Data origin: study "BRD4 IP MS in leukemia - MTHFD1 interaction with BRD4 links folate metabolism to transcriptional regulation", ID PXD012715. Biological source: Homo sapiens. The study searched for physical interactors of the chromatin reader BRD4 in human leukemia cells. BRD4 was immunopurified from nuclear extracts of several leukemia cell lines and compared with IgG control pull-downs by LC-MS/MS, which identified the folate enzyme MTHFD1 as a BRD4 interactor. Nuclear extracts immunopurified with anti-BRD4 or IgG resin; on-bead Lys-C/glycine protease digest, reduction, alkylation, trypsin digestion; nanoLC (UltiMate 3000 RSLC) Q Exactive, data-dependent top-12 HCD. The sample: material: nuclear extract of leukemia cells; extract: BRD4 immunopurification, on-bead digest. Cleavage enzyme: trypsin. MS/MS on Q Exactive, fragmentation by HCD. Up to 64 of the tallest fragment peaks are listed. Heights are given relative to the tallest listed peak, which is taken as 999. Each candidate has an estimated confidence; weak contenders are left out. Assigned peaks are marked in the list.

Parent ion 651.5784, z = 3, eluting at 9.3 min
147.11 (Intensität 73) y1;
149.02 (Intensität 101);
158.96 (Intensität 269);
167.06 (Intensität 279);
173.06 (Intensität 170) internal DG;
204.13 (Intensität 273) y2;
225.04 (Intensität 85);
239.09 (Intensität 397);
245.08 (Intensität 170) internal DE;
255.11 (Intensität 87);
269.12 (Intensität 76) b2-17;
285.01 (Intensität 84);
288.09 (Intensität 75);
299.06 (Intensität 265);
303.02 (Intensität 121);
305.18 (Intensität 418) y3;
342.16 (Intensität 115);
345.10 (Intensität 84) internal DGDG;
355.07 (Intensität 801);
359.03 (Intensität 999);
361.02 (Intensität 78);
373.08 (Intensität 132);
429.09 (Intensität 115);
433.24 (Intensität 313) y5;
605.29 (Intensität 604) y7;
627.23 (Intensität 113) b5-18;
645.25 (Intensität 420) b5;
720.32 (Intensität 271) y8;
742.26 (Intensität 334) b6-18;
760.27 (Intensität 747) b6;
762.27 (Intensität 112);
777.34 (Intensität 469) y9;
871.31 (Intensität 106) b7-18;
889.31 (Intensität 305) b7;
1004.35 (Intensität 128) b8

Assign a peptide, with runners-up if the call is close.
ERDEDDEDGDGDGDGATGK (confident)

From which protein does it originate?
Methionine aminopeptidase 2 (METAP2, P50579), residues 80 to 98.

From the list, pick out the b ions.
b5, b6, b7 and b8.

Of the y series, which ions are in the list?
y1, y2, y3, y5, y7, y8 and y9.

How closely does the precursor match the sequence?
The theoretical value, m/z 651.5790, yields a relative error of -0.9 ppm.